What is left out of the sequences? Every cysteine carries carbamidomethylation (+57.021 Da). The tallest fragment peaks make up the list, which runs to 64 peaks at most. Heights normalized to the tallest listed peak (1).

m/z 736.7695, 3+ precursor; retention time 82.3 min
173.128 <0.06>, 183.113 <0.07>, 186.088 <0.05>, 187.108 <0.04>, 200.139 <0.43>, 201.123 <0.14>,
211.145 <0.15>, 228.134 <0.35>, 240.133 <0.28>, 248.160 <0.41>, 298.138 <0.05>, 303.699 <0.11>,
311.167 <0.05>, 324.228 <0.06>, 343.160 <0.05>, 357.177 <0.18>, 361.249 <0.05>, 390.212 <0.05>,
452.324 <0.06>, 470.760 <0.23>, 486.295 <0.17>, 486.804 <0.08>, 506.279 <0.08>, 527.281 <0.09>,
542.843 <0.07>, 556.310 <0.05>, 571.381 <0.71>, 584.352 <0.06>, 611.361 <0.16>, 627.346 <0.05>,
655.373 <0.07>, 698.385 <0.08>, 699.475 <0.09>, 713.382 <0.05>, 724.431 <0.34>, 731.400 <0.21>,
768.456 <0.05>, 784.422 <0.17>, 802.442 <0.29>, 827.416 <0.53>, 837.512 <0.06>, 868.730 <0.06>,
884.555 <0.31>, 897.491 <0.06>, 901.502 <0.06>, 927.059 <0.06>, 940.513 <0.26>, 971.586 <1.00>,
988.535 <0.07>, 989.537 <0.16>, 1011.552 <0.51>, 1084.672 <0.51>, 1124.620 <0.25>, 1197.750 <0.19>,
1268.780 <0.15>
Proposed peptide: NLEKAAAELALISGQKPLITK [99%]
Monoisotopic mass: 2207.2889 Da
Share of listed intensity explained: 73%
Cleavages seen: 15 of 20
Source protein: Large ribosomal subunit protein uL5 (rplE, Q8DS25)
Position in protein: 50-70
Species: Streptococcus mutans
Neutral mass: 2207.287 Da
Ions assigned: 173.128 int IS-CO | 183.113 int IS-H2O | 186.088 int GQ | 200.139 a2+ | 201.123 int IS | 211.145 int PL | 228.134 b2+ | 248.160 y2+ | 324.228 int PLI | 343.160 int AAAE | 357.177 b3+ | 361.249 y3+ | 452.324 int KPLI | 470.760 b9++ | 486.295 y9++ | 506.279 b10++ | 542.843 y10++ | 556.310 b5+ | 571.381 y5+ | 627.346 b6+ | 698.385 b7+ | 699.475 y6+ | 827.416 b8+ | 884.555 y8+ | 940.513 b9+ | 971.586 y9+ | 1011.552 b10+ | 1084.672 y10+ | 1124.620 b11+ | 1197.750 y11+ | 1268.780 y12+

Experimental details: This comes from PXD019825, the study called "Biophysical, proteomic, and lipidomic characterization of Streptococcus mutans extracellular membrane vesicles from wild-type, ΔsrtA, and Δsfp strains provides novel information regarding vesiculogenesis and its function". Sample from Streptococcus mutans serotype C. The sample: material: cytoplasmic membrane; medium: Terleckyj defined medium; genotype: sfp deletion. Digestion of the proteins employed trypsin. The experiment used Q Exactive HF as its mass spectrometer.